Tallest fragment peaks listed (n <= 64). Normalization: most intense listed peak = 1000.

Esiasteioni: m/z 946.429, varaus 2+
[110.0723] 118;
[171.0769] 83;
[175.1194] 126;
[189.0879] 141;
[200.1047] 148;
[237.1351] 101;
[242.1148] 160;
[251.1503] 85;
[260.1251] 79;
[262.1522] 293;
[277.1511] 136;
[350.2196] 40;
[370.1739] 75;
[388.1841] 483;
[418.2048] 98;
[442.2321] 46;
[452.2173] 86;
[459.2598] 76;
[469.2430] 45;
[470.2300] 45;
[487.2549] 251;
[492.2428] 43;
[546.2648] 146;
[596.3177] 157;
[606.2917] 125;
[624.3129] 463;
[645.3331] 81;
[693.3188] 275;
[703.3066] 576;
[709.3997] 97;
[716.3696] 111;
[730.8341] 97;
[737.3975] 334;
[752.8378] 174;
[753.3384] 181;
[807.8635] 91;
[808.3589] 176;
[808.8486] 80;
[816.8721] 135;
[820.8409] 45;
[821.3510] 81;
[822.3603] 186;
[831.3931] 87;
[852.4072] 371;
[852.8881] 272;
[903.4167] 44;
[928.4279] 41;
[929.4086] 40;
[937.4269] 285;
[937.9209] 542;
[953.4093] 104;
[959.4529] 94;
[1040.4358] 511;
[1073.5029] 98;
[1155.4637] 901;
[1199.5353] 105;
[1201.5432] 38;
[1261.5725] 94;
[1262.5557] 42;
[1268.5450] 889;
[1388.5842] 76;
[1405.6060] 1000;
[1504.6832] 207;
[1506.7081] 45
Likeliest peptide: STAQVHLDSMESNTESR 0.99
Modifications: none | Formula: C74H122N24O32S | Intensity explained: 82% | Cleavages seen: 14 of 16 | From protein: Photoreceptor-specific nuclear receptor (NR2E3, Q9Y5X4) | Location: 126-142 | Species: Homo sapiens | Precursor neutral mass: 1890.843 Da | Order taken from the database: S1-T2, T14-E15
Labelled peaks: 110.07: Imm-H; 171.08: b(2)-H2O; 175.12: y(1); 189.09: b(2); 200.10: int. AQ; 237.14: int. VH; 242.11: b(3)-H2O; 251.15: int. HL; 260.13: b(3); 262.15: y(2); 350.22: int. VHL; 370.17: b(4)-H2O; 388.18: b(4); 418.20: b(8)-NH3++; 459.26: a(5); 469.24: b(5)-H2O; 470.23: b(9)++; 487.25: b(5); 492.24: y(4); 596.32: a(6); 606.29: y(5); 624.31: b(6); 693.32: y(6); 703.31: y(12)++; 709.40: a(7); 737.40: b(7); 752.84: y(13)++; 753.34: y(13)++ iso1; 807.86: y(14)-H2O++; 808.36: y(14)-NH3++; 816.87: y(14)++; 822.36: y(7); 937.43: precursor-H2O++; 937.92: precursor-NH3++; 953.41: y(8); 1040.44: y(9); 1155.46: y(10); 1199.54: b(11); 1268.55: y(11); 1388.58: y(12)-NH3; 1405.61: y(12); 1504.68: y(13)

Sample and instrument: The biological source of the sample is Homo sapiens. The proteins had been digested by trypsin. Fragmentation type: HCD.